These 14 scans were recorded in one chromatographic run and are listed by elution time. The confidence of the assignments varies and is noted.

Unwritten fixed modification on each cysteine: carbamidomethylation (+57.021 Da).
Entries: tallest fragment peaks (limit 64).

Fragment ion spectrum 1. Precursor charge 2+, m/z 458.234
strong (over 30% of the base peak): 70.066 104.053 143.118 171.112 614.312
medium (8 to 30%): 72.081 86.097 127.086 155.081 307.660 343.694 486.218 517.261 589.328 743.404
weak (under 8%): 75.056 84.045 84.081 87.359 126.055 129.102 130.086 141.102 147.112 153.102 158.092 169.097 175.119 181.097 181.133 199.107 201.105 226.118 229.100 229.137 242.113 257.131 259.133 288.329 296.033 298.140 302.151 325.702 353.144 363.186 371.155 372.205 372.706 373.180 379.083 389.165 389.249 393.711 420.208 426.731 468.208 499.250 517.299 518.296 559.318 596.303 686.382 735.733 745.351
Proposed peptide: GIMPPGSEK (prob. 99%)
Calculated mass: 914.4532 Da
Identified fragments:
Imm-P	70.066
Imm-E-H2O	84.045
Imm-K-NH3	84.081
Imm-L/I	86.097
Imm-M	104.053
int. PG-CO	127.086
y1-H2O	129.102
y1-NH3	130.086
a2	143.118
y1	147.112
b2-H2O	153.102
int. PG	155.081
b2	171.112
int. MP-CO	201.105
int. MP	229.100
int. PGS	242.113
y5²⁺	259.133
b3	302.151
y6²⁺	307.660
y3	363.186
int. PGSE	371.155
y7²⁺	373.180
y4	420.208
int. PPGSE	468.208
y5-H2O	499.250
y5	517.261
y6-H2O	596.303
y6	614.312
y7	745.351
Probable second peptide in the scan: AVGPAETIR [z=2] - y1 175.119, y3 389.249, y5 589.328, y6 686.382, y7 743.404

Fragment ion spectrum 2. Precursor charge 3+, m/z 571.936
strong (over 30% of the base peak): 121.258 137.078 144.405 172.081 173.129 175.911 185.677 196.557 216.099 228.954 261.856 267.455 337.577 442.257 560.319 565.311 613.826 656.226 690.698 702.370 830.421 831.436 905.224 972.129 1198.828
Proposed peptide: QSDDGGNPLQHYNIR (prob. 90%)
Calculated mass: 1712.7867 Da; Taxon: Sparus aurata
Identified fragments:
b2	216.099
y4	565.311
b7-H2O	656.226
y5	702.370
y6	830.421

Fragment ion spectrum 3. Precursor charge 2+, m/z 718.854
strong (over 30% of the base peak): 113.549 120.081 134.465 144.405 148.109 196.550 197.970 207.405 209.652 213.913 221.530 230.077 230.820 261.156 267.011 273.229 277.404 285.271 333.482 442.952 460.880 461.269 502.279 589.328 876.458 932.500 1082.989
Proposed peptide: DNFQTEIQTVNK (prob. 90%)
Calculated mass: 1435.6943 Da; Taxon: Sparus aurata
Identified fragments:
Imm-F	120.081
b2	230.077
y2	261.156
y4	461.269
y5	589.328
y8	932.500

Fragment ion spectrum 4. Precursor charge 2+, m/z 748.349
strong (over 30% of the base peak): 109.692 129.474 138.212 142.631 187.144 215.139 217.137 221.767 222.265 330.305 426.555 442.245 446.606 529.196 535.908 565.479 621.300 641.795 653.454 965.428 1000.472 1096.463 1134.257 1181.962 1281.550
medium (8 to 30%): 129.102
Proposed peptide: TLGQMTDQVSEMR (prob. 90%)
Calculated mass: 1494.6807 Da; Taxon: Sparus aurata
Identified fragments:
a2	187.144
b2	215.139
y5	621.300
y8	965.428
y9	1096.463
y11	1281.550

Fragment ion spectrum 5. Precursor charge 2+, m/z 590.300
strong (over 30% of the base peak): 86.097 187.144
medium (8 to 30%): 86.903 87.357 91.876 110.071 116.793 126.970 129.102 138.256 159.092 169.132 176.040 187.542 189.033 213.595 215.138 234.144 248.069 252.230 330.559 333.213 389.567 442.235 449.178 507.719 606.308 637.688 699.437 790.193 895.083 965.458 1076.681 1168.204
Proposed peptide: TLMDISGEVSK (prob. 90%)
Calculated mass: 1178.5853 Da; Taxon: Sparus aurata
Identified fragments:
Imm-L/I	86.097
y1-H2O	129.102
a2	187.144
b2	215.138
y2	234.144
y3	333.213
y6	606.308
y9	965.458

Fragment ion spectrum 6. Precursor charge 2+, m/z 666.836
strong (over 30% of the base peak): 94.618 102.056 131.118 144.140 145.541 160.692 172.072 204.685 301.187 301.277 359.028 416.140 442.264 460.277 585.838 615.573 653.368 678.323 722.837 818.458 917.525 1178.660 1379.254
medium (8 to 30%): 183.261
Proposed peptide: NGEDVSGLTAELK (prob. 90%)
Calculated mass: 1331.6569 Da; Taxon: Sparus aurata
Identified fragments:
Imm-E	102.056
b2	172.072
b4	416.140
y4-H2O	442.264
y4	460.277
y8	818.458
y9	917.525

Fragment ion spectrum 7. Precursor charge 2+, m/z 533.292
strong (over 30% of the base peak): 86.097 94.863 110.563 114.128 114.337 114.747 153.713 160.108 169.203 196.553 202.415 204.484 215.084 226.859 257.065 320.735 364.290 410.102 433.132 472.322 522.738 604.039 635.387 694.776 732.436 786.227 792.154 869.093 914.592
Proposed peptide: MTTPYALIR (prob. 90%)
Calculated mass: 1064.5689 Da; Taxon: Sparus aurata
Identified fragments:
Imm-L/I	86.097
b2-H2O	215.084
y4	472.322
y5	635.387
y6	732.436

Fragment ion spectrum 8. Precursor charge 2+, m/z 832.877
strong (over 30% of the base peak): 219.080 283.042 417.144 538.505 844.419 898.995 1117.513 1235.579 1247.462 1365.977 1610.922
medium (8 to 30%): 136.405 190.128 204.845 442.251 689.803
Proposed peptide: M[Oxidation]ATEVSADPLGDEWK (prob. 60%)
Identified fragments:
b2	219.080
y7	844.419
y10	1117.513

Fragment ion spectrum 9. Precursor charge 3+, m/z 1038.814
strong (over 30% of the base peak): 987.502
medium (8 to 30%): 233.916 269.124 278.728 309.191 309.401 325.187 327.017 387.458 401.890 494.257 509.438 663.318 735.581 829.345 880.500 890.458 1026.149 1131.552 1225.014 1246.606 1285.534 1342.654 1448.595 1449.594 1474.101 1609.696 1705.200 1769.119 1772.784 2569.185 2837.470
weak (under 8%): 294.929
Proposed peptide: YLDDQGHPTEEYPLNPNGSPGGIAGLCSR (prob. 90%)
Calculated mass: 3113.4149 Da; Taxon: Sparus aurata
Identified fragments:
int. PNG	269.124
int. PLN	325.187
y10²⁺	494.257
y6	663.318
b7	829.345
y9	890.458
y10	987.502
y12	1131.552
b11	1285.534
y14	1342.654
b12	1448.595
b12+i	1449.594
b15	1772.784

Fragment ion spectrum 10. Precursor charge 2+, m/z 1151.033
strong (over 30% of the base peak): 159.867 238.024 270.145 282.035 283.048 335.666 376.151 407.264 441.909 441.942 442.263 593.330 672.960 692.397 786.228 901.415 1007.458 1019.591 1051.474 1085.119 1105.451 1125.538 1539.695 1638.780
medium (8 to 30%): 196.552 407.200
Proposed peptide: LSSPDYVDCDKEEAVADFLK (prob. 90%)
Calculated mass: 2300.0518 Da
Identified fragments:
b3-H2O	270.145
int. PDY	376.151
y3	407.264
y5	593.330
y6	692.397
y15²⁺	901.415
y17²⁺	1007.458
y13	1539.695
y14	1638.780

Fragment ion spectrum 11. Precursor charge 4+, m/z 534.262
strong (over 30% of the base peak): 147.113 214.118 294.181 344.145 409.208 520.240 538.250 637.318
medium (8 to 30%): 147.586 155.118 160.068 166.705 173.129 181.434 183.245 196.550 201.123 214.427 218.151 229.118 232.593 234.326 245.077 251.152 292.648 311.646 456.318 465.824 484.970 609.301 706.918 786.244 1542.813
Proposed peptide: MKLEADLHNM[Oxidation]QGLVEDFK (prob. 50%); alternatively M[Oxidation]KLEADLHNMQGLVEDFK (prob. 40%)
Identified fragments (first sequence):
y1	147.113
y2	294.181
int. VED	344.145
y3	409.208
y4-H2O	520.240
y4	538.250
y5	637.318

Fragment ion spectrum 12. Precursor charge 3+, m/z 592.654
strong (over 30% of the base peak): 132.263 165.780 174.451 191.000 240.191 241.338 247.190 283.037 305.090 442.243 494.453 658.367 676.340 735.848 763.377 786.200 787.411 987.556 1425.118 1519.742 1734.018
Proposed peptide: HLPGPGVELLSCDLLR (prob. 90%)
Calculated mass: 1774.9400 Da; Taxon: Sparus aurata
Identified fragments:
b7	658.367
y5	676.340
y6	763.377
b8	787.411

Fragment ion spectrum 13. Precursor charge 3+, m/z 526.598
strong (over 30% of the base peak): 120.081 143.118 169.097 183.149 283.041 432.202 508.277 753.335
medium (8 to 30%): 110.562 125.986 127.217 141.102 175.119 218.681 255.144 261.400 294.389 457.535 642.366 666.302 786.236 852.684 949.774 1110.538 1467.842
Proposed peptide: GIPAEPLFSSFCPR (prob. 90%)
Calculated mass: 1576.7708 Da; Taxon: Sparus aurata
Identified fragments:
Imm-F	120.081
int. PA-CO	141.102
a2	143.118
int. PA	169.097
y1	175.119
y2-NH3	255.144
y3	432.202
int. PAEPL	508.277
y5	666.302
y6	753.335
y9	1110.538

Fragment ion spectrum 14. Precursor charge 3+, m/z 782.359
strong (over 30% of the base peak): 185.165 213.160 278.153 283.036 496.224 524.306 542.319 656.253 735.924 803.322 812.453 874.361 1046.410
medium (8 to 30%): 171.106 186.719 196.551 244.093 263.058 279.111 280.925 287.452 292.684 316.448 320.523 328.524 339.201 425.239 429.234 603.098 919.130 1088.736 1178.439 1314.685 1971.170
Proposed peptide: VLETVVNGIENMGDAFCSMMK (prob. 90%)
Calculated mass: 2344.0571 Da; Taxon: Sparus aurata
Identified fragments:
a2	185.165
b2	213.160
int. EN	244.093
y2	278.153
b4-H2O	425.239
int. ETVV	429.234
y4	496.224
b5-H2O	524.306
b5	542.319
y5	656.253
y6	803.322
b8	812.453
y7	874.361
y9	1046.410

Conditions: The specimen is from Sparus aurata. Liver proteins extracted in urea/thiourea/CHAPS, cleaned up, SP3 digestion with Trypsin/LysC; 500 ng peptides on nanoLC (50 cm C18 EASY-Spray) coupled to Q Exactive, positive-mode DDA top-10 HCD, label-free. Sample details: material: liver; trial: net handling; time: 45 days. The peptides come from proteins digested with trypsin. Mass spectrometer used: Q Exactive.